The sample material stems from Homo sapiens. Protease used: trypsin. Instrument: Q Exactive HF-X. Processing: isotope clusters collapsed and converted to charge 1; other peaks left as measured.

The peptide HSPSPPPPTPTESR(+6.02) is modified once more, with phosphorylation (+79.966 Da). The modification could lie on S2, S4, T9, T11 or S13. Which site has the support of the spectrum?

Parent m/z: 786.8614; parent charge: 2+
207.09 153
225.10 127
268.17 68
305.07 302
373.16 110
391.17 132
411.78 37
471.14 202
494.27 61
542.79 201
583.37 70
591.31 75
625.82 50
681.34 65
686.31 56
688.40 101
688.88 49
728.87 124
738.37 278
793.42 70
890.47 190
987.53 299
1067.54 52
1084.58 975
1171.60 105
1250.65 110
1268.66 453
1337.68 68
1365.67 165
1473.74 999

With the modification on S2 there is a fit to b2 at 305.07, y11 at 1171.60 and y12 at 1268.66; with it on S4 there is not. Ion(s) b2 at 305.07, y10 at 1084.58 and y12 at 1268.66: match for S2, no match for T9. S2, not T11, is consistent with b2 at 305.07, y10 at 1084.58 and y12 at 1268.66. Answer: S2 (HS(+79.97)PSPPPPTPTESR(+6.02)).

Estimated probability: 0.98
Peak assignments:
207.09: b2-98
268.17: y2
305.07: b2
391.17: b4-98
471.14: b4-18
494.27: y9^2+
542.79: y10^2+
793.42: y7
890.47: y8
987.53: y9
1067.54: y10-17
1084.58: y10
1171.60: y11
1250.65: y12-18
1268.66: y12
1337.68: y13-98